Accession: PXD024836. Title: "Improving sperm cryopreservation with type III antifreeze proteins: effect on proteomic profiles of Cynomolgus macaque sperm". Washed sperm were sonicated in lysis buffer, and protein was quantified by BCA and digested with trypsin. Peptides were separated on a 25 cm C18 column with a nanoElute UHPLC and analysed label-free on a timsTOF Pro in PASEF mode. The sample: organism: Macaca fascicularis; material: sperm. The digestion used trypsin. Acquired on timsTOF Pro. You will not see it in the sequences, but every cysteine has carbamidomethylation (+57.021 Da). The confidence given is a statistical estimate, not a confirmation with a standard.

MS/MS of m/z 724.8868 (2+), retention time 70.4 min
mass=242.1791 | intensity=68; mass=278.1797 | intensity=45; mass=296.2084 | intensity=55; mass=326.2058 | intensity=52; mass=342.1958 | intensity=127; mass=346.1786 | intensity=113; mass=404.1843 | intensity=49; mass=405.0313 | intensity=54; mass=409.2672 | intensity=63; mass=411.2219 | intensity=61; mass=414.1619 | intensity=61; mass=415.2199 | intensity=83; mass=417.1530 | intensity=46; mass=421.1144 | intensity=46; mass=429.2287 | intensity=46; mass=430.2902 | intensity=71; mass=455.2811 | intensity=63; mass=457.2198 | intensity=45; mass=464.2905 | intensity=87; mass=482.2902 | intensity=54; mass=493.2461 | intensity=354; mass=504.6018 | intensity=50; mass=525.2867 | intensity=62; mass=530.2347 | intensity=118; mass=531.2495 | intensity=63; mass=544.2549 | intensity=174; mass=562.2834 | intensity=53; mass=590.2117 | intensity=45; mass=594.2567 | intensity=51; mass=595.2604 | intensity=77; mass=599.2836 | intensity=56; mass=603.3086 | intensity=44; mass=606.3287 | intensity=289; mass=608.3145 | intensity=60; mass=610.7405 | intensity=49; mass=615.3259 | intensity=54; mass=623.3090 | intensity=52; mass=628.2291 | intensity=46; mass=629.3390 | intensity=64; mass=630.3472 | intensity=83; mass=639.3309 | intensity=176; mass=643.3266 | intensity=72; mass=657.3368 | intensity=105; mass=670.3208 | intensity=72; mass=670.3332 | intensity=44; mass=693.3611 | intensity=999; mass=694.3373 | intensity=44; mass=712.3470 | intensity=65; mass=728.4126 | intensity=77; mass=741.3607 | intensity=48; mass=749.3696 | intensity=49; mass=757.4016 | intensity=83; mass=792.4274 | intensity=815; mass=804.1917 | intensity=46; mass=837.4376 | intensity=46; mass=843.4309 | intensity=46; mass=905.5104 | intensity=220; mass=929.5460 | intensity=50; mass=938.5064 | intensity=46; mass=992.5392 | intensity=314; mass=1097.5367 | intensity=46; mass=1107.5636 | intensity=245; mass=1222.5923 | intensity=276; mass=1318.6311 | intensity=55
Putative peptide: LLDDSLVSIFGNR, 0.80; LLDDSLVSLFGNR, 0.20
I/L variants: identical fragment masses.
Fragment ions for the first candidate: 346.1786: y3, 493.2461: y4, 606.3287: y5, 693.3611: y6, 792.4274: y7, 905.5104: y8, 992.5392: y9, 1107.5636: y10, 1222.5923: y11, 342.1958: b3, 457.2198: b4, 544.2549: b5, 657.3368: b6, 843.4309: b8, 639.3309: b6-H2O, 938.5064: b9-H2O, 429.2287: a4, 629.3390: a6